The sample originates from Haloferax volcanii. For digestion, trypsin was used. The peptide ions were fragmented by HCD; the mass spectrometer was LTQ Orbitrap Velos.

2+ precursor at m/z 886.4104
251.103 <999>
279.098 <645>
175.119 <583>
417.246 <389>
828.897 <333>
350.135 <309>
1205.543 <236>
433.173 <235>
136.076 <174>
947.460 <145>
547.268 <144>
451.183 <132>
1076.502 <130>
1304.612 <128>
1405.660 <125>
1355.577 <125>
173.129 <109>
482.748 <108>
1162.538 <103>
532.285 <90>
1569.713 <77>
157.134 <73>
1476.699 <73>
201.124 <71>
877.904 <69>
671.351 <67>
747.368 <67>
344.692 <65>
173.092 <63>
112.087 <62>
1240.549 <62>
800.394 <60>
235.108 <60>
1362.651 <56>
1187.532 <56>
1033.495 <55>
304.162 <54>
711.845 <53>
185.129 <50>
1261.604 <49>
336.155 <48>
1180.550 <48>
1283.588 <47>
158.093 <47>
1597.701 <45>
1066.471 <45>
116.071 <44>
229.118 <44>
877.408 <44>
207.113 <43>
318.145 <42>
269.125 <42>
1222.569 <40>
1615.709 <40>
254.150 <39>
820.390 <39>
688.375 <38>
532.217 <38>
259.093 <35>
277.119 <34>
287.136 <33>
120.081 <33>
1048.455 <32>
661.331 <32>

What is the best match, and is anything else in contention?
DYATVEEFERDLER
How sure: 0.99

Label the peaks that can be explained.
mz,ion
251.103,a2
279.098,b2
175.119,y1
417.246,y3
828.897,y13^2
350.135,b3
1205.543,y9-NH3
433.173,b4-H2O
136.076,imm. Y
947.460,y7-NH3
547.268,y8^2
451.183,b4
1076.502,y8-NH3
1304.612,y10-NH3
1405.660,y11-NH3
1355.577,b11
173.129,internal TV-CO
482.748,y7^2
1569.713,a13
1476.699,y12-NH3
201.124,internal TV
877.904,precursor-NH3^2
671.351,y5-NH3
747.368,y12^2
173.092,internal AT
112.087,imm. R-NH3
1240.549,b10
800.394,y6-NH3
235.108,internal YA
304.162,y2
711.845,y11^2
336.155,internal YAT
158.093,y1-NH3
1597.701,b13
229.118,internal VE
877.408,precursor-H2O^2
207.113,internal YA-CO
318.145,internal YAT-H2O
1222.569,y9
820.390,y13-NH3^2
688.375,y5
259.093,internal EE
277.119,internal EF
287.136,y2-NH3
120.081,imm. F